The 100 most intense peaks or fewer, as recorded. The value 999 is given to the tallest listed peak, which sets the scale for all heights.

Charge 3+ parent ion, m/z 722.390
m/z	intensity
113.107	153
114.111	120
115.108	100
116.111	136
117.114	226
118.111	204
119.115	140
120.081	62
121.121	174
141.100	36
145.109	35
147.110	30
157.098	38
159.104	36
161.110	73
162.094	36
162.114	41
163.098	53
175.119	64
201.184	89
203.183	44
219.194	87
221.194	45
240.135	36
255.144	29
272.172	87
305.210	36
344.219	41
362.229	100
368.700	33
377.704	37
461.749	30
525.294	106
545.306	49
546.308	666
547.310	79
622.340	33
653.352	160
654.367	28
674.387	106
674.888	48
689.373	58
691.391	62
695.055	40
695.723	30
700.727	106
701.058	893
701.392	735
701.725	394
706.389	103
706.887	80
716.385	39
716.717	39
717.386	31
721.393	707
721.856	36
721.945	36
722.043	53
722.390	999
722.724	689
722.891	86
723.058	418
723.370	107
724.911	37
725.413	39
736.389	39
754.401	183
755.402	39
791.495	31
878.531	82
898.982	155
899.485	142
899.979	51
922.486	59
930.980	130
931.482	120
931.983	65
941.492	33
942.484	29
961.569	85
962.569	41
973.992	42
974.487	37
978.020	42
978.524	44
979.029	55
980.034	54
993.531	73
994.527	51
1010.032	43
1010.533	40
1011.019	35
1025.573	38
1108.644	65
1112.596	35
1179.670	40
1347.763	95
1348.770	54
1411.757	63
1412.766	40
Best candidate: [iTRAQ8plex]-GYQTPAAFM[Oxidation]SSK[iTRAQ8plex]PR
Match confidence: secure
Intensity explained: 64%
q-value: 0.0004
Protein's organism: Phaeodactylum tricornutum
Fragment ions:
| m/z | ion |
|---|---|
| 175.12 | y1 |
| 272.17 | y2 |
| 791.50 | y4 |
| 878.53 | y5 |
| 1025.57 | y6 |
| 622.34 | y8++ |
| 1411.76 | y10 |
| 706.39 | y10++ |
| 362.23 | b1 |
| 525.29 | b2 |
| 653.35 | b3 |
| 754.40 | b4 |
| 922.49 | b6 |
| 993.53 | b7 |
| 255.14 | y2-NH3 |
| 344.22 | y3-NH3++ |
| 961.57 | y6-CH4SO |
| 1108.64 | y7-CH4SO |
| 1179.67 | y8-CH4SO |
| 1347.76 | y10-CH4SO |
| 674.39 | y10-CH4SO++ |
| 736.39 | b4-H2O |
| 701.06 | precursor-CH4SO+++ |
| 716.39 | precursor-H2O+++ |
| 722.39 | precursor+++ |
| 240.14 | internal-PAA |
| 305.21 | intact tag |
| 113.11 | reporter ion |
| 114.11 | reporter ion |
| 115.11 | reporter ion |
| 116.11 | reporter ion |
| 117.11 | reporter ion |
| 118.11 | reporter ion |
| 119.12 | reporter ion |
| 121.12 | reporter ion |
| 674.89 | y10-CH4SO++ M+1 |
| 701.39 | precursor-CH4SO+++ M+1 |
| 701.73 | precursor-CH4SO+++ M+2 |
| 706.89 | y10++ M+1 |
| 716.72 | precursor-H2O+++ M+1 |
| 722.72 | precursor+++ M+1 |
| 723.06 | precursor+++ M+2 |
| 755.40 | b4 M+1 |
| 962.57 | y6-CH4SO M+1 |
| 994.53 | b7 M+1 |
| 1348.77 | y10-CH4SO M+1 |
| 1412.77 | y10 M+1 |

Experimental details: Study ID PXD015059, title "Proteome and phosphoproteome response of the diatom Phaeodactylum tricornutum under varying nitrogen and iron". Derived from Phaeodactylum tricornutum. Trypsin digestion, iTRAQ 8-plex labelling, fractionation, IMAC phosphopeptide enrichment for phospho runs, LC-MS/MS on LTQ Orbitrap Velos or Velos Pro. The sample: material: cells. For digestion, trypsin was used. These spectra were measured on LTQ Orbitrap Velos.